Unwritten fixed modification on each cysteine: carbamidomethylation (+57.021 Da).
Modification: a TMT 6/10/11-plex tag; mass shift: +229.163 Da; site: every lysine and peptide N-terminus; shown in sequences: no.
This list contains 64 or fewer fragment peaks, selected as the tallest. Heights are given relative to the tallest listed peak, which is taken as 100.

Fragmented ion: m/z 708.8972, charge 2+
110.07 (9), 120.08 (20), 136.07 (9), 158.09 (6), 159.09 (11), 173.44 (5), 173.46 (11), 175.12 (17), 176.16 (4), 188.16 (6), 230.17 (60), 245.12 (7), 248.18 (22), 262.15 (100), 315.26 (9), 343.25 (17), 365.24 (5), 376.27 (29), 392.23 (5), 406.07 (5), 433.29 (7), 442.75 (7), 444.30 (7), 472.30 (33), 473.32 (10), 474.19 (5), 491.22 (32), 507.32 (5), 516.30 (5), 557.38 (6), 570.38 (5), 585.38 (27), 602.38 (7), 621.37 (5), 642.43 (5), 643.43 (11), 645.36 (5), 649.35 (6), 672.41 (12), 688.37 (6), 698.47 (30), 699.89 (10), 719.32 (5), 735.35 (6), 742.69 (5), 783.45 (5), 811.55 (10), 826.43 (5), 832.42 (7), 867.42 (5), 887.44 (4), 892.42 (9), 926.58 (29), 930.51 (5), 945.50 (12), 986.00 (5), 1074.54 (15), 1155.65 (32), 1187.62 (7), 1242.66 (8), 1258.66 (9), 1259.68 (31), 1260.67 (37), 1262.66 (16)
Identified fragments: 175.12 [y1] | 262.15 [y2] | 491.22 [y4] | 719.32 [y6] | 832.42 [y7] | 945.50 [y8] | 1074.54 [y9] | 343.25 [b1] | 472.30 [b2] | 585.38 [b3] | 698.47 [b4] | 811.55 [b5] | 926.58 [b6] | 1155.65 [b8] | 1242.66 [b9] | 158.09 [y1-NH3] | 245.12 [y2-NH3] | 474.19 [y4-NH3] | 315.26 [a1] | 444.30 [a2] | 557.38 [a3] | 699.89 [p-H2O(2+)] | 230.17 [cleaved tag]
Possible peptides:
1. LEILLDNDSR (confident, 99%)
Mods: only the fixed ones
Molecular formula: C58[13C]4H106N15[15N]O21
Precursor error: -1.7 ppm
Intensity explained: 56%
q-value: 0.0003
Neutral mass: 1415.780 Da

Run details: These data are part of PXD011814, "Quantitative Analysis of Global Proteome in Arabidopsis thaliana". The origin of the sample is Arabidopsis thaliana. Recorded for this sample: material: seedling. The protease used was trypsin. Run on Q Exactive, fragmented with HCD.